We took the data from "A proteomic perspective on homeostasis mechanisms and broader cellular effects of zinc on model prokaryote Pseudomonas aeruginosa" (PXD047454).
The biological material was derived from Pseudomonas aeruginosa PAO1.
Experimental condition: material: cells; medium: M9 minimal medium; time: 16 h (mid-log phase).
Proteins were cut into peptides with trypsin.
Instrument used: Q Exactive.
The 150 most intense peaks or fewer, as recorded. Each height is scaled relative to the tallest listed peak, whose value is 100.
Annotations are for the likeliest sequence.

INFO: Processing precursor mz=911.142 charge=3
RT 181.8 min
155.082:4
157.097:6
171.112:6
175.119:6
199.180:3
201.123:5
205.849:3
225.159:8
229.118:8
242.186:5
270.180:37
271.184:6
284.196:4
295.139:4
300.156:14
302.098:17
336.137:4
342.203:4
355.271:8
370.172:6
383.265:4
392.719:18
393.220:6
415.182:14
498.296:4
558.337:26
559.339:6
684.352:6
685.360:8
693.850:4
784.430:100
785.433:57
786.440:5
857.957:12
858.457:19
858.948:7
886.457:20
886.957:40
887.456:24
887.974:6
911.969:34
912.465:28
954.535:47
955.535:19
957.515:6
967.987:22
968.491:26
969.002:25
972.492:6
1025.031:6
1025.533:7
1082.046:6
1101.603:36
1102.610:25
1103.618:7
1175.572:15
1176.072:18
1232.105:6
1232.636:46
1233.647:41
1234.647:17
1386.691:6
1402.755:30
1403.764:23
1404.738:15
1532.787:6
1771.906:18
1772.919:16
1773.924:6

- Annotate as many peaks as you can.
  y5 (558.337) | y7 (784.430) | y7^2+ (392.719) | y9 (954.535) | y10 (1101.603) | y11 (1232.636) | y13 (1402.755) | y16^2+ (857.957) | y17 (1771.906) | y17^2+ (886.457) | y18^2+ (967.987) | y20^2+ (1082.046) | b2 (157.097) | b3 (270.180) | b4 (383.265) | b5 (498.296) | b7 (684.352) | b14 (1386.691) | a3 (242.186) | a4 (355.271) | int GP (155.082) | int GI (171.112) | int LD-28 (201.123) | int LD (229.118) | int GIL (284.196) | int LDA (300.156) | int DAD (302.098) | int MFG (336.137) | int ILD (342.203) | int GPSQ (370.172) | int LDAD (415.182) | b3 13C (271.184) | y7^2+ 13C (393.220) | y5 13C (559.339) | y7 13C (785.433) | y7 13C2 (786.440) | y16^2+ 13C (858.457) | y17^2+ 13C (886.957) | y17^2+ 13C2 (887.456) | y9 13C (955.535) | y18^2+ 13C (968.491) | y18^2+ 13C2 (969.002) | y10 13C (1102.610) | y10 13C2 (1103.618) | y11 13C (1233.647) | y11 13C2 (1234.647) | y13 13C (1403.764) | y17 13C (1772.919) | y17 13C2 (1773.924)

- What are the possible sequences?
  VGILDADIYGPSQGIMFGLPEGTRPK [near certain, 99%]